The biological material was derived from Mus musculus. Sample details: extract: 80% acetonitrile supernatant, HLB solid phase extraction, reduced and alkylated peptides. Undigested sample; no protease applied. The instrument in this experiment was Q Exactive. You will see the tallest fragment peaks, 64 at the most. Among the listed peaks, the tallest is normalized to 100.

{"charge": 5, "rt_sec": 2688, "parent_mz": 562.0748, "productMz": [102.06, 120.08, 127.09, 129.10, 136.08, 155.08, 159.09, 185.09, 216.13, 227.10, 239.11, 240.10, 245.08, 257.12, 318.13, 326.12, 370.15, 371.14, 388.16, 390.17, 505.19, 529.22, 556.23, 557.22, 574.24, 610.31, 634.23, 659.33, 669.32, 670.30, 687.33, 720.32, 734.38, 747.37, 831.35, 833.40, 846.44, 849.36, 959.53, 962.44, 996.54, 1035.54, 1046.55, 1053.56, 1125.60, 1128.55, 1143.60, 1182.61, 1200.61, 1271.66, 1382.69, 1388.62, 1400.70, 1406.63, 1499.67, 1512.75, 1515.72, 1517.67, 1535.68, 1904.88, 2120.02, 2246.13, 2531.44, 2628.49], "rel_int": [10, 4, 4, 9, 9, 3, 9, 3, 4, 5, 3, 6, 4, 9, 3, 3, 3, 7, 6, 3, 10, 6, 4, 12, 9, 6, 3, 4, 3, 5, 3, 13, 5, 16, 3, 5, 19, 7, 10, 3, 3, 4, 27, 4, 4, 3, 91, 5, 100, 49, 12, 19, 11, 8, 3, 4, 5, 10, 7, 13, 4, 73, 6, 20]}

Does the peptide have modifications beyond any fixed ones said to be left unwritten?
Yes. On the peptide: carbamidomethylation on C22.

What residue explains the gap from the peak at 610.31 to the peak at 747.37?
A gap of 137.06 fits histidine (H), residue mass 137.06.

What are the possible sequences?
1. QQMWISKPEYDEAGPSIVHRKC[+57.0215]F: 99%

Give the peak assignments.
{"1143.60": "y9", "1271.66": "y11", "1046.55": "y8", "846.44": "y6", "1388.62": "b11-H2O", "747.37": "y5", "1904.88": "y16", "1382.69": "y12-H2O", "557.22": "b4-NH3", "1400.70": "y12", "959.53": "y7", "102.06": "imm. E", "1517.67": "b12-H2O", "505.19": "int. PEYD", "159.09": "imm. W", "136.08": "imm. Y", "257.12": "b2", "574.24": "b4", "1406.63": "b11", "371.14": "b3-NH3", "1535.68": "b12", "240.10": "b2-NH3", "610.31": "y4", "388.16": "b3", "670.30": "b5-NH3", "1182.61": "y10-H2O", "227.10": "int. PE", "1515.72": "y13", "2120.02": "y18", "120.08": "imm. F", "659.33": "a5", "245.08": "int. DE", "127.09": "int. GP-CO", "216.13": "int. SK", "556.23": "b4-H2O", "1125.60": "y9-H2O", "669.32": "b5-H2O", "318.13": "int. MW", "390.17": "int. PEY", "326.12": "y2", "155.08": "int. GP", "634.23": "int. PEYDE", "687.33": "b5", "239.11": "b2-H2O", "1128.55": "b9", "370.15": "b3-H2O", "185.09": "int. PS"}

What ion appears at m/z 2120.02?
That peak, m/z 2120.02, is y18: the last 18 residues (SKPEYDEAGPSIVHRKCF), charge 1+.

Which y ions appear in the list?
y2, y4, y5, y6, y7, y8, y9, y11, y12, y13, y16 and y18.

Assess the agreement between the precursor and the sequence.
m/z calculated: 562.0746. Resulting error: +0.3 ppm.